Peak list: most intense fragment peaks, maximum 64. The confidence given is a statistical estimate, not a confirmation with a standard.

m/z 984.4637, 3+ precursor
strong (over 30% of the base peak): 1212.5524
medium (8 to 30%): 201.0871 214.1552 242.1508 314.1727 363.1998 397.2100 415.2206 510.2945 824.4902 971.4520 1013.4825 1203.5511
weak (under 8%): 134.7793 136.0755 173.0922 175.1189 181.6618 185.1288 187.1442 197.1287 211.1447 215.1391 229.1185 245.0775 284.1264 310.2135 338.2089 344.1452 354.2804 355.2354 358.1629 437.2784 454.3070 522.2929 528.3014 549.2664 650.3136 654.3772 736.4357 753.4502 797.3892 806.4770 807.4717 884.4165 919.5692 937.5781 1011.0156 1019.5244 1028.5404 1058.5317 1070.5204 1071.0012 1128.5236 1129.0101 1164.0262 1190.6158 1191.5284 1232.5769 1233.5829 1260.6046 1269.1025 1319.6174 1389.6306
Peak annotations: 1212.5524 -> y22^2 | 397.2100 -> b4-18 | 201.0871 -> b2 | 971.4520 -> y9 | 415.2206 -> b4 | 1013.4825 -> y18^2 | 363.1998 -> y3 | 214.1552 -> internal IQ-28 | 242.1508 -> internal IQ | 314.1727 -> b3 | 510.2945 -> b5-18 | 1203.5511 -> y22-18^2 | 1071.0012 -> y19^2 | 1070.5204 -> y10 | 197.1287 -> internal LT-18 | 884.4165 -> y8 | 1319.6174 -> y24^2 | 1233.5829 -> y11 | 229.1185 -> internal DI | 1269.1025 -> y23^2 | 797.3892 -> y7 | 650.3136 -> y6 | 215.1391 -> internal LT | 173.0922 -> a2 | 175.1189 -> y1 | 185.1288 -> internal AI | 1164.0262 -> y21^2 | 187.1442 -> internal LT-28 | 344.1452 -> internal DDI | 528.3014 -> b5 | 211.1447 -> internal IP | 284.1264 -> internal PAD | 136.0755 -> Imm-Y | 549.2664 -> y5
Best match: AELTIPADDIQSAIEEYVSSFTADTSR plus a sodium ion in place of a proton (+21.982 Da), site not determined
Certainty: probable
Organism: Mycobacterium tuberculosis
Measured neutral mass: 2950.369 Da

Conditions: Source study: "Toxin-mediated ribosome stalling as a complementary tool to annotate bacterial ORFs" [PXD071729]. The sample material stems from Mycobacterium tuberculosis H37Rv. Enzyme: trypsin. Spectrometer: Orbitrap Eclipse.